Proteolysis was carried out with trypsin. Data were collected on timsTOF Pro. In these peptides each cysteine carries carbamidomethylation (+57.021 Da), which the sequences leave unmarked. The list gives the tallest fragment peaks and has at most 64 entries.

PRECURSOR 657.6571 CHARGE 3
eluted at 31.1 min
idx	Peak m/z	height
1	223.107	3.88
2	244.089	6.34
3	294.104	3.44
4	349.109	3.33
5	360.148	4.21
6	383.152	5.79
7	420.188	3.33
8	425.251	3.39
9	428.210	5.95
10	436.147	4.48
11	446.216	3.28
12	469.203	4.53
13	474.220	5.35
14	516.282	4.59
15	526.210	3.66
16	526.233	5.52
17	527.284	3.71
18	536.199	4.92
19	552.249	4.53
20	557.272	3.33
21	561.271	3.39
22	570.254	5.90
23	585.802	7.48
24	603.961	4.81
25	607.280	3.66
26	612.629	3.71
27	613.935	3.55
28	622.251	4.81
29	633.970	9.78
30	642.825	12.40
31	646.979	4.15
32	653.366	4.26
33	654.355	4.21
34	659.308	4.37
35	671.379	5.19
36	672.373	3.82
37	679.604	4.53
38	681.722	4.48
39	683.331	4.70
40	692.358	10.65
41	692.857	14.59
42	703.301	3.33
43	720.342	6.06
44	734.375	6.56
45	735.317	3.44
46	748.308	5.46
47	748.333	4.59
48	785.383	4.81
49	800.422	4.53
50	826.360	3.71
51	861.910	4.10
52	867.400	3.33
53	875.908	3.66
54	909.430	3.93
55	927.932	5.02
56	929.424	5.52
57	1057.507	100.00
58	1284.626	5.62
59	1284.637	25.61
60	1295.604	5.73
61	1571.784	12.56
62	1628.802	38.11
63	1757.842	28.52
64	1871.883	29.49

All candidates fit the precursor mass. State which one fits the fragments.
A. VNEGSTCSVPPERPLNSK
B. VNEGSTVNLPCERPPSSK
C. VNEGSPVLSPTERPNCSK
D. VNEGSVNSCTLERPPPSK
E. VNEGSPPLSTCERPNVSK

Candidate B. Compare the matched b and y ions: 6 for A, 11 for B, 5 for C, 4 for D and 4 for E.

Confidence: 99%
Assigned peaks:
671.379  y(6)
800.422  y(7)
1057.507  y(9)
585.802  y(10)++
1284.637  y(11)
642.825  y(11)++
692.358  y(12)++
1571.784  y(14)
1628.802  y(15)
1757.842  y(16)
1871.883  y(17)
653.366  y(6)-H2O
654.355  y(6)-NH3
734.375  y(13)-NH3++
927.932  y(17)-NH3++
383.152  b(4)-NH3
469.203  b(5)-H2O
570.254  b(6)-H2O
720.342  b(13)-NH3++
692.857  y(12)++ M+1